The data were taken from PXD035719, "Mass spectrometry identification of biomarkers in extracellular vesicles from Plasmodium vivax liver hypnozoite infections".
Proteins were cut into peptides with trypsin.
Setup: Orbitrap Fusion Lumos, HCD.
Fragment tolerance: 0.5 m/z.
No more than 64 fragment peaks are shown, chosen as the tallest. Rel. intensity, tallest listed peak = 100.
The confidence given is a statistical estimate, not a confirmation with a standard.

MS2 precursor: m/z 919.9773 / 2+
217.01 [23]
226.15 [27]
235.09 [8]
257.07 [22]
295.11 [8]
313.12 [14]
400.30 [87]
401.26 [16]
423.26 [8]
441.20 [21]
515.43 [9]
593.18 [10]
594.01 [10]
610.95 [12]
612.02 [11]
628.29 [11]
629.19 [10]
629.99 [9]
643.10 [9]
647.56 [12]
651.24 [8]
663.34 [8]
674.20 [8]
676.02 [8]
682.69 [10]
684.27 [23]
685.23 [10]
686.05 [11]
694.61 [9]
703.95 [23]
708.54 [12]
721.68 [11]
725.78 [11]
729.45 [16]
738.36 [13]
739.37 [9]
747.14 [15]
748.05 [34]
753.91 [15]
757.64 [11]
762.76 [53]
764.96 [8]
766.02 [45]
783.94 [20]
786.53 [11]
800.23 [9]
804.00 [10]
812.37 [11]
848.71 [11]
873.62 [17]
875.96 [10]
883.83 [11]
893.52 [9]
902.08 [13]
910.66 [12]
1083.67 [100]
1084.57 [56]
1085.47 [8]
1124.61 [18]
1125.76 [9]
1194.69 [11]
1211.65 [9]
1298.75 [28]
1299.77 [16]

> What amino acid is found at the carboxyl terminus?
K (lysine).

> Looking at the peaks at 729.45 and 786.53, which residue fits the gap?
Difference 57.08, in line with glycine (G) (residue mass 57.02).

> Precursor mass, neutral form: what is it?
Computed: 1837.940 Da. Method: (m/z − 1.00728) × 2.

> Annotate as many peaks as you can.
y(4) 400.30
y(5) 515.43
y(7) 729.45
y(8) 786.53
y(9) 873.62
y(11) 1083.67
y(13) 1298.75
y(15)^2+ 762.76
b(7)-H2O 738.36
b(6) or y(6) 628.29
y(12)-NH3 or b(12)-NH3 1194.69
b(12) or y(12) 1211.65
y(4) isotope 401.26
y(11) isotope 1084.57
y(13) isotope 1299.77

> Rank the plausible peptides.
- SDLPQSQPISGTLDPGVK (99%)

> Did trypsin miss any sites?
It has none.

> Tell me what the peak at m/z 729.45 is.
m/z 729.45: y(7), the last 7 residues (TLDPGVK), charge 1+.